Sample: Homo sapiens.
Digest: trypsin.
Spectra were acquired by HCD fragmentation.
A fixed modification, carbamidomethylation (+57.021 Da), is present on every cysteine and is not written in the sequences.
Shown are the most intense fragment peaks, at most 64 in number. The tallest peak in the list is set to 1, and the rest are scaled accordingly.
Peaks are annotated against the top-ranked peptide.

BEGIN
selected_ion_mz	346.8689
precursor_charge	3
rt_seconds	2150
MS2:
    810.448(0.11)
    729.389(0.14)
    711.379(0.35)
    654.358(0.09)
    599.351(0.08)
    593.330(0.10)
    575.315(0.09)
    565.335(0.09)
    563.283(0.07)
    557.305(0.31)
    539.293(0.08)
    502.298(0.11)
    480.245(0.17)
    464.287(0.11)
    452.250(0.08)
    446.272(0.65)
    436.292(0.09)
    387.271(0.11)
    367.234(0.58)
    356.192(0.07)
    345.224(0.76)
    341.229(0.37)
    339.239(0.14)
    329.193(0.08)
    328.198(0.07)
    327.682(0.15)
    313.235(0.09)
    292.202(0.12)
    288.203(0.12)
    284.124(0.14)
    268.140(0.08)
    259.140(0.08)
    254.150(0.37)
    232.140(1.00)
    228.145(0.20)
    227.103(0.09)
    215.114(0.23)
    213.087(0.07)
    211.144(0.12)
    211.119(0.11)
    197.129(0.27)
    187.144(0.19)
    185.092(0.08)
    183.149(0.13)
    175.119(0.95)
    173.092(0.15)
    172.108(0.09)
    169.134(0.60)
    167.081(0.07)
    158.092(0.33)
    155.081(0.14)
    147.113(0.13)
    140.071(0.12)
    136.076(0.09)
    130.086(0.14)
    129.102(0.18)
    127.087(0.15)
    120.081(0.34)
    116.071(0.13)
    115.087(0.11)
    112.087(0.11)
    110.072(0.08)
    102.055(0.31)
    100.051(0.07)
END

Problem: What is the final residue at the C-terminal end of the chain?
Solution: R (arginine).

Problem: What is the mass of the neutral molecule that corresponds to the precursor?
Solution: 1037.585 Da, which is the difference m/z − 1.00728 multiplied by 3.

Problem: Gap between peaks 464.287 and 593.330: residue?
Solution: The step is 129.043; glutamate (E) has residue mass 129.043 and matches it.

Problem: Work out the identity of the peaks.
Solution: 102.055 -> E immonium; 112.087 -> R-17 immonium; 127.087 -> internal GP-28; 155.081 -> internal GP; 158.092 -> y1-17; 169.134 -> internal PV-28; 175.119 -> y1; 183.149 -> a2; 197.129 -> internal PV; 211.144 -> b2; 215.114 -> y2-17; 227.103 -> internal PE; 232.140 -> y2; 254.150 -> internal PVG; 284.124 -> internal GPE; 292.202 -> b3-18; 327.682 -> y6-18^2+; 328.198 -> y3-17; 339.239 -> a4; 345.224 -> y3; 356.192 -> y7-18^2+; 367.234 -> b4; 436.292 -> a5; 446.272 -> y4; 464.287 -> b5; 480.245 -> internal PVGPE; 557.305 -> y5-18; 565.335 -> a6; 575.315 -> y5; 593.330 -> b6; 654.358 -> y6-18; 711.379 -> y7-18; 729.389 -> y7; 810.448 -> y8-18

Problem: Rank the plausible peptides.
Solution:
#1 IPVGPETLGR (0.99)